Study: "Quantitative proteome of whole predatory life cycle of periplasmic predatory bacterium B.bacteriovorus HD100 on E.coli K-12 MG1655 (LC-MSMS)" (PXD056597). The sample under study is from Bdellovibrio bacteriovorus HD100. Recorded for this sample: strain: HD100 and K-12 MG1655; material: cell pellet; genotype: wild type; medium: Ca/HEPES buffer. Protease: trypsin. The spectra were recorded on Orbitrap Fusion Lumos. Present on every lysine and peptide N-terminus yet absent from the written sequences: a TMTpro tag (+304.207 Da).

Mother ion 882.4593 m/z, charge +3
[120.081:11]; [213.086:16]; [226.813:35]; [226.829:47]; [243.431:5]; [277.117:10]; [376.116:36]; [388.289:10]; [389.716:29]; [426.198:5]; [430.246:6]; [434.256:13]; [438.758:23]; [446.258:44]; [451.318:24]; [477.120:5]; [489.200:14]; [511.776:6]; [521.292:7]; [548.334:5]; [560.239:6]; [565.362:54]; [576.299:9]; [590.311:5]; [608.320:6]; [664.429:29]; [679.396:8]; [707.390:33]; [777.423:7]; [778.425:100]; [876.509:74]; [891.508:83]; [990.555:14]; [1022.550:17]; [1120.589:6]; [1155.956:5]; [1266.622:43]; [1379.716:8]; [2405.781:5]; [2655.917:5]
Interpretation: ESSVALMEDLFENPDVNK
Chance of being right: 0.99
Competing matches: none
Calculated mass: 2644.3551 Da
Intensity explained: 73%
Cleavages seen: 13 of 17
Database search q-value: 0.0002
Protein: HD-GYP hydrolase domain containing protein (Bd2325, Q6MKR0)
Position in protein: 111-128
Protein's organism: Bdellovibrio bacteriovorus
Precursor neutral mass: 2644.356 Da
Stretches of unproven order: E8-D9, L10-E12, P14-D15
Identified fragments: 120.081 imm. F | 213.086 internal-PD | 277.117 internal-FE | 376.116 internal-MED | 426.198 internal-NPDV | 430.246 y5-NH3++ | 434.256 b1 | 438.758 y5++ | 451.318 y1 | 489.200 internal-LMED | 521.292 b2 | 548.334 y2-NH3 | 565.362 y2 | 590.311 b3-H2O | 608.320 b3 | 664.429 y3 | 679.396 a4 | 707.390 b4 | 778.425 b5 | 876.509 y5 | 891.508 b6 | 990.555 y6 | 1022.550 b7 | 1266.622 b9